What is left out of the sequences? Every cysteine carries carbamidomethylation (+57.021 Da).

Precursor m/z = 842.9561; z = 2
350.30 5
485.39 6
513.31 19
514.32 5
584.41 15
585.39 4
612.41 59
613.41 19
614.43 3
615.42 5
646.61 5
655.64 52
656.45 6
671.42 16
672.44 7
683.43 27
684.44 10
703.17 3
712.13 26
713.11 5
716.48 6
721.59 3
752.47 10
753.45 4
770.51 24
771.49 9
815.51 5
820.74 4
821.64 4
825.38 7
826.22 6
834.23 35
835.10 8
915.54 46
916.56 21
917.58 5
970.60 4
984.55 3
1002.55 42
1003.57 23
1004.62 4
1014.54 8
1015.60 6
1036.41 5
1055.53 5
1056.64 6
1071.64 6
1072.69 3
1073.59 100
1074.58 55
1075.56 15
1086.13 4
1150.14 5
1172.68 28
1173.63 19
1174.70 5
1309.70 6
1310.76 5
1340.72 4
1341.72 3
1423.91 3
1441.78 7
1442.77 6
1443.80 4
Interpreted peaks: 671.42 y6, 915.54 y8, 1002.55 y9, 1073.59 y10, 1172.68 y11, 1309.70 y12, 655.64 y12^2+, 712.13 y13^2+, 513.31 b4, 612.41 b5, 683.43 b6, 770.51 b7, 1014.54 b9, 1340.72 b12, 1441.78 b13, 984.55 y9-H2O, 1055.53 y10-H2O, 1056.64 y10-NH3, 752.47 b7-H2O, 1423.91 b13-H2O, 485.39 a4, 584.41 a5, 834.23 precursor-H2O^2+, 514.32 b4 isotope, 613.41 b5 isotope, 672.44 y6 isotope, 684.44 b6 isotope, 753.45 b7-H2O isotope, 771.49 b7 isotope, 916.56 y8 isotope, 1003.57 y9 isotope, 1015.60 b9 isotope, 1074.58 y10 isotope, 1173.63 y11 isotope, 1310.76 y12 isotope, 1341.72 b12 isotope, 1442.77 b13 isotope
Ranking:
- YVIHVASPFPTQTPK (prob. 99%)
Mods: none | Elemental formula: C80H121N19O21 | Explained intensity: 84% | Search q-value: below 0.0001 | Measured neutral mass: 1683.898 Da

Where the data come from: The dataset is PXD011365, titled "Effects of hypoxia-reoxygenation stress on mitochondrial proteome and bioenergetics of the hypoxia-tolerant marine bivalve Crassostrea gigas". Derived from Magallana gigas. The digest was prepared with trypsin. Fragment tolerance: 0.5 m/z.